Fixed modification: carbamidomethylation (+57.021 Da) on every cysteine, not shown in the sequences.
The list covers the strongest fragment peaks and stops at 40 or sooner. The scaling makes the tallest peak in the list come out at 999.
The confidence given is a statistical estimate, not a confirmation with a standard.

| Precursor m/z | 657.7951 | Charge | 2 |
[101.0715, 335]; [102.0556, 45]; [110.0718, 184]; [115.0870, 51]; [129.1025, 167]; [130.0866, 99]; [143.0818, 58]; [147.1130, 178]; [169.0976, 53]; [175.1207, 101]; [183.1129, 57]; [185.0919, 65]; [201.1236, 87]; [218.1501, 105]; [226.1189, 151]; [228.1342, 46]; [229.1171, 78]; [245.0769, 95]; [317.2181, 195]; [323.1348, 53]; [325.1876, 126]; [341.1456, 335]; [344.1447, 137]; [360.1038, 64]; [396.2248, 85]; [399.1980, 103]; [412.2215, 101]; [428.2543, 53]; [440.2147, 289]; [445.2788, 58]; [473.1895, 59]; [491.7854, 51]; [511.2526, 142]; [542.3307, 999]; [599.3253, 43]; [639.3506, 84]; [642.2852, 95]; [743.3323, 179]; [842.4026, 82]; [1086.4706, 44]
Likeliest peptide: LDDEVTGADHDK (confidence 0.99)
Elemental formula: C53H83N15O24 | Error: +1.6 ppm | Bonds covered: 7 of 11 | Protein match: Poly(A) RNA polymerase gld-2 (gld-2, O17087) | Protein's organism: Caenorhabditis elegans | Measured neutral mass: 1313.576 Da
Fragment annotation:
147.1130	y1
399.1980	y3
642.2852	y6
743.3323	y7
842.4026	y8
1086.4706	y10
229.1171	b2
344.1447	b3
473.1895	b4
129.1025	y1-H2O
130.0866	y1-NH3
201.1236	a2
360.1038	internal-DDE
102.0556	E immonium
110.0718	H immonium

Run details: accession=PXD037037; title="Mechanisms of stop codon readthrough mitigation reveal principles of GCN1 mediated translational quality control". Organisms in this study: Caenorhabditis elegans and Homo sapiens. Cleavage enzyme: trypsin. Peptides were fragmented with HCD and the spectra were recorded on Q Exactive HF.